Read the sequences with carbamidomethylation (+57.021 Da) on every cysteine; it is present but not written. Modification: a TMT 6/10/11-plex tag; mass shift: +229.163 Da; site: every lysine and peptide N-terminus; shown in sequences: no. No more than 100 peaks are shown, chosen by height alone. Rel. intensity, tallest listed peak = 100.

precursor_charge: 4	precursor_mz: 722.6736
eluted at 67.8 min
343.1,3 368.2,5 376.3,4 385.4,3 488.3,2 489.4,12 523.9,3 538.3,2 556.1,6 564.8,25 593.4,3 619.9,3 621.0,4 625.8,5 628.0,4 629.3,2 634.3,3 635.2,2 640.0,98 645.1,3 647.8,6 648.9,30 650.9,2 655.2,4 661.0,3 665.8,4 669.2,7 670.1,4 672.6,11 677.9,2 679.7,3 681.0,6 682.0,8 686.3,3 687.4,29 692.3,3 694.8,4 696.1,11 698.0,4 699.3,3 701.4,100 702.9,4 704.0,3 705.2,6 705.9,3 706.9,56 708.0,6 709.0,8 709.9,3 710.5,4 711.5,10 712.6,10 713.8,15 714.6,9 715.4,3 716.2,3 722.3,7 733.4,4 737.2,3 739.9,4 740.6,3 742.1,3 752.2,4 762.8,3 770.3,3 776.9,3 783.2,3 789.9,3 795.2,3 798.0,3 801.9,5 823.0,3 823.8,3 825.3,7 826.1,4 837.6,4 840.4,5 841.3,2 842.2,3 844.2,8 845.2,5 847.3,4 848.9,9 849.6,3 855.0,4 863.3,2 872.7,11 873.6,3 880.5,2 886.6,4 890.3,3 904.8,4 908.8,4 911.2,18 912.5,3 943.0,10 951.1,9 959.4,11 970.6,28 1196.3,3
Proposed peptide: LAAALTAEPEPERPLRVPPPPLAPR
Assignment confidence: almost certain
Monoisotopic mass: 2886.6646 Da; Matched intensity: 40%; Source protein: Adenylyltransferase and sulfurtransferase MOCS3 (Mocs3, A2BDX3); Organism: Mus musculus; Measured neutral mass: 2886.665 Da; Order not shown by the fragments: L1-A4, A7-E8, P11-E12, R13-R16, P18-A23, P24-R25
Interpreted peaks: [(489.4, "y13^3"), (556.1, "b4"), (564.8, "y15^3"), (640.0, "y17^3"), (648.9, "b16^3"), (669.2, "b5"), (682.0, "b17^3"), (706.9, "y19^3"), (770.3, "b6"), (844.2, "y8"), (845.2, "y8+i"), (872.7, "b23^3"), (911.2, "y16^2"), (959.4, "y17^2"), (970.6, "b8")]

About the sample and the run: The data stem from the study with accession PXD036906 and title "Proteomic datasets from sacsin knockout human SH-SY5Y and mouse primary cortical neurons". Source organism: Mus musculus. For digestion, trypsin was used. MS/MS fragmentation: CID. Expect fragment mass errors of up to 0.5 m/z.